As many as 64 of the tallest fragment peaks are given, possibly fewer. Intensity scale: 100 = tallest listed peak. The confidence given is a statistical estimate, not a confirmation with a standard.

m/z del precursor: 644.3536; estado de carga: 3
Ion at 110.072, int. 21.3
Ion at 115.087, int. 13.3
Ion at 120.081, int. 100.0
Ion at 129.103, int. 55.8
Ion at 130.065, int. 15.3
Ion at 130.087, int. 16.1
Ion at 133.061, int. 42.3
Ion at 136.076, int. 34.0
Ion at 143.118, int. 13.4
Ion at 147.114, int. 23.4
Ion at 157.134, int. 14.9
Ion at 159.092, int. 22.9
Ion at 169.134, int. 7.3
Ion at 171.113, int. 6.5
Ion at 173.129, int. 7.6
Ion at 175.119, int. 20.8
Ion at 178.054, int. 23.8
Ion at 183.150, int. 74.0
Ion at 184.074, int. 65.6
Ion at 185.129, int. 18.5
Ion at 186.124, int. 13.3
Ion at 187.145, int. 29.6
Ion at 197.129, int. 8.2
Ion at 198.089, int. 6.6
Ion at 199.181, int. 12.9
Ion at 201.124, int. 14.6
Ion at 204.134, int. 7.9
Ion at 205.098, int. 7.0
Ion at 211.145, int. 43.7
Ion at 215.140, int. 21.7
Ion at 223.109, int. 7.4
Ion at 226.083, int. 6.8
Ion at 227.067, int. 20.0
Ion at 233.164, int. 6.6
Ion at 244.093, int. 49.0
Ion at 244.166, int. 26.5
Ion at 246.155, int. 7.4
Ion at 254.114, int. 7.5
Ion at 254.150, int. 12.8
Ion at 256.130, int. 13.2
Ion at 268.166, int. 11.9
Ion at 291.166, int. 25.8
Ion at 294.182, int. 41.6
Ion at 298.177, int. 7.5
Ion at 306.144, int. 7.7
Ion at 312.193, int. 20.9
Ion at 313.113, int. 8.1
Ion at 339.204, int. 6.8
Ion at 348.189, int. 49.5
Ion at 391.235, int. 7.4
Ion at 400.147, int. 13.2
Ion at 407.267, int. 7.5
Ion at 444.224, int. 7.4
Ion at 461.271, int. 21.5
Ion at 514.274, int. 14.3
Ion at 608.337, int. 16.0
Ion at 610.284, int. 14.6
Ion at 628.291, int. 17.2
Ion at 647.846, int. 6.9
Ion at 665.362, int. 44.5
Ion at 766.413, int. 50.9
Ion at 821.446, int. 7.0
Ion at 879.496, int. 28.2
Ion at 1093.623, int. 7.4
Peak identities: 120.08 -> immonium F, 129.10 -> y1-H2O, 766.41 -> y8, 348.19 -> y4, 244.09 -> b2, 665.36 -> y7, 294.18 -> PIT-H2O internal, 879.50 -> y9, 291.17 -> y3, 147.11 -> y1, 461.27 -> y5, 312.19 -> PIT internal, 227.07 -> b2-NH3, 628.29 -> b6, 130.09 -> y1-NH3, 608.34 -> y6, 610.28 -> b6-H2O, 186.12 -> y2-H2O, 400.15 -> b4-H2O, 313.11 -> b3-H2O, 204.13 -> y2, 306.14 -> TGF internal, 298.18 -> SPI internal, 1093.62 -> y11, 226.08 -> b2-H2O
Peptide candidates:
* DQSSPIPITIITGFLGSGK	99%
Molecular formula: C87H143N21O28
Error: -1.1 ppm
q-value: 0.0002
Neutral mass: 1930.039 Da
Order taken from the database: D1-Q2, S3-I6, P7-I8, T9-I10

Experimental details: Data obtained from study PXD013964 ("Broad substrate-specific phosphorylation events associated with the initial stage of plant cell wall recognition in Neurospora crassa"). The sample was sourced from Neurospora crassa. Sample conditions: strain: FGSC 2489; genotype: wild type; medium: Vogel's salts, pre-grown on 2% sucrose; treatment: D-galacturonic acid + L-rhamnose; dose: 1 mM each; time: 2 minute. Digest: trypsin. Instrument for these spectra: Q Exactive.